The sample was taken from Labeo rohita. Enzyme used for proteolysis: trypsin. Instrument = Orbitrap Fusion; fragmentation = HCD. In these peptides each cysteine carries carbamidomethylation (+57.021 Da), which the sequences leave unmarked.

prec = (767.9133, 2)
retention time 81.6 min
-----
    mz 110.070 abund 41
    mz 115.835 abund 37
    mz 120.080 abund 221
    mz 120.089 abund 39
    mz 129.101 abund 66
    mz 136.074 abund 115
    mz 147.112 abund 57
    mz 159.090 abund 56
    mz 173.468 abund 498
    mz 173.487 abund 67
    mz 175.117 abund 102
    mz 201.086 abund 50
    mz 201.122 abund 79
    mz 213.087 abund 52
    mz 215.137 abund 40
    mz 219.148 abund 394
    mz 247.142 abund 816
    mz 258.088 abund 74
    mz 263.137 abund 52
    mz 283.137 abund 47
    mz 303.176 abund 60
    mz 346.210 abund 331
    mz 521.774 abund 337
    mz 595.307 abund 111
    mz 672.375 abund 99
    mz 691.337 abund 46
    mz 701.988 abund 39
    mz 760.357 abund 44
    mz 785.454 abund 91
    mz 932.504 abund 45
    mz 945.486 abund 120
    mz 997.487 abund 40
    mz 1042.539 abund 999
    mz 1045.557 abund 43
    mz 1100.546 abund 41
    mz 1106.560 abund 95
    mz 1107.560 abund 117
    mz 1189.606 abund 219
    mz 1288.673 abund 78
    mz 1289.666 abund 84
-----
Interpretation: VFVFPCIQQIQR (confidence 0.99)
Modified residues: only the fixed ones | Molecular formula: C71H111N19O17S | Measured neutral mass: 1533.812 Da | Residues whose order the peaks leave open: V1-F2, Q8-I10
Assignments:
m/z 120.080: imm(F)
m/z 175.117: y1
m/z 219.148: a2
m/z 247.142: b2
m/z 258.088: int PC
m/z 303.176: y2
m/z 346.210: b3
m/z 521.774: y8(2+)
m/z 595.307: y9(2+)
m/z 672.375: y5
m/z 785.454: y6
m/z 945.486: y7
m/z 1042.539: y8
m/z 1189.606: y9
m/z 1288.673: y10
m/z 1289.666: y10 13C